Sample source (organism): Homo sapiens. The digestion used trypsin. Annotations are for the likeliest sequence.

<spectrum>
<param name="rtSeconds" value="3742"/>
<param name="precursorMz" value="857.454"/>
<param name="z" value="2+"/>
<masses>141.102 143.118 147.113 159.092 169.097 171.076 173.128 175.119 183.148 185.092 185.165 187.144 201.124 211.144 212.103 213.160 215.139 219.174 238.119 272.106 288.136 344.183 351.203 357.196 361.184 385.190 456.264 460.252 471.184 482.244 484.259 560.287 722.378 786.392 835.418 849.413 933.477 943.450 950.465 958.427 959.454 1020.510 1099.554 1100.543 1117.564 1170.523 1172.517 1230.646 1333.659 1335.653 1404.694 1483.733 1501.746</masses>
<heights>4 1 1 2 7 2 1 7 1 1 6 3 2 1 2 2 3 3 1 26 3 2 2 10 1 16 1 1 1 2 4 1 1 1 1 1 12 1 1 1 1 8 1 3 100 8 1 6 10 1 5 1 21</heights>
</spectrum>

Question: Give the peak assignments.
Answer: 1117.564 (y10), 272.106 (int. PAC), 1501.746 (y14), 385.190 (int. IPAC), 933.477 (y8), 1333.659 (y12), 1020.510 (y9), 169.097 (int. PA), 175.119 (y1), 1230.646 (y11), 185.165 (a2), 1404.694 (y13), 484.259 (b5), 141.102 (int. PA-CO), 1100.543 (y10-NH3), 288.136 (int. ACL), 213.160 (b2), 482.244 (int. PACLP), 212.103 (int. PN), 185.092 (int. PS), 1099.554 (y10-H2O), 211.144 (int. IP), 183.148 (int. IP-CO), 1483.733 (y14-H2O), 460.252 (y4), 361.184 (y3), 456.264 (a5), 722.378 (y6)

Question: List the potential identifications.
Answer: VIPACLPSPNYVVADR (99%)

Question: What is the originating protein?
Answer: Plasminogen (PLG, P00747), residues 681 to 696.

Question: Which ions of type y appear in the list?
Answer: y1, y3, y4, y6, y8, y9, y10, y11, y12, y13 and y14.